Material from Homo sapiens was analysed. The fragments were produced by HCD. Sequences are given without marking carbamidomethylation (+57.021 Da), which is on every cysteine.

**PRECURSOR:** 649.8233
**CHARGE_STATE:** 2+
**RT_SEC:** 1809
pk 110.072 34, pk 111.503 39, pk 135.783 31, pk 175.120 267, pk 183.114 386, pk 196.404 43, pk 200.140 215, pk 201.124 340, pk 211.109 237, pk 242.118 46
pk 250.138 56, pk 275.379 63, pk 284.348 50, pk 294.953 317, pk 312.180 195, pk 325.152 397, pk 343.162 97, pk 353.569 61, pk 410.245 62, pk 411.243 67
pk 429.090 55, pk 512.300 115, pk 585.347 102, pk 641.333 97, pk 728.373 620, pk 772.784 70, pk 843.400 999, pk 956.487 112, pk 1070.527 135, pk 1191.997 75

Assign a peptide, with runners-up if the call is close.
EVNIDSETVHR (99%)

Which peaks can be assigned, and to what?
mz,ion
175.120,y1
312.180,y2
411.243,y3
512.300,y4
641.333,y5
728.373,y6
843.400,y7
956.487,y8
1070.527,y9
343.162,b3
211.109,b2-18
325.152,b3-18
201.124,a2
110.072,imm H

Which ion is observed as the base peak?
m/z 843.400: y7, the last 7 residues (DSETVHR), charge 1+.

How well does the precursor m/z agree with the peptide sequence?
Computed m/z 649.8204, giving +4.5 ppm error.

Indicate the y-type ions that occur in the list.
y1, y2, y3, y4, y5, y6, y7, y8 and y9.